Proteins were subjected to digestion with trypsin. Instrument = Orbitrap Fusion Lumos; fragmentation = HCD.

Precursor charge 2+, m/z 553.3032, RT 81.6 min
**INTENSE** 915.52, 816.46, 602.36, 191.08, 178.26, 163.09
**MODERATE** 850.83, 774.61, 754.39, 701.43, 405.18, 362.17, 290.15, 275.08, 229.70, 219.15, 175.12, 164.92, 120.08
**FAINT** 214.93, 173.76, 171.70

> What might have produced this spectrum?
[Carbamyl]-FVDVSQVIR
Certainty: probable, 85%

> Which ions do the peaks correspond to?
120.08 imm. F, 163.09 a1, 175.12 y1, 191.08 b1, 290.15 b2, 405.18 b3, 602.36 y5, 701.43 y6, 816.46 y7, 915.52 y8

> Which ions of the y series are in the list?
y1, y5, y6, y7 and y8.